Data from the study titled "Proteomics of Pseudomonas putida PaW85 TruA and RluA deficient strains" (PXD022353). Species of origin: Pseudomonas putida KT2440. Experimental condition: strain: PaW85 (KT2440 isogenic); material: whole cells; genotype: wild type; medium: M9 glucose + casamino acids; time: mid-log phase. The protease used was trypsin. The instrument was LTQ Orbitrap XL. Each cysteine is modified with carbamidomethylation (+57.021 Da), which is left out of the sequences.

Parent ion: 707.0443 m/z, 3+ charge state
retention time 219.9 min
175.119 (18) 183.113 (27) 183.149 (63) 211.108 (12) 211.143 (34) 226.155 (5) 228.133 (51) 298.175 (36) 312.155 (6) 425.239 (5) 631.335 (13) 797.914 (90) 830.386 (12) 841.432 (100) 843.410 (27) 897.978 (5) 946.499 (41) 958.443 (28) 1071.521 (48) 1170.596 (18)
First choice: INPLSPVDLVIDHSVMVDR
Confidence: 0.99
Chemical formula: C93H155N25O29S
Precursor error: -1.5 ppm
Backbone bonds with an ion: 9 of 18
From protein: Aconitate hydratase (acnA-I, Q88L24)
Taxon: Pseudomonas putida
Fragment ions: 175.119: y1, 183.149: internal PL-CO, 211.108: b2-NH3, 211.143: internal PL, 228.133: b2, 298.175: internal PLS, 312.155: internal PVD, 425.239: internal PVDL, 631.335: y17³⁺, 797.914: y14²⁺, 841.432: y15²⁺, 843.410: y7, 897.978: y16²⁺, 946.499: y17²⁺, 958.443: y8, 1071.521: y9, 1170.596: y10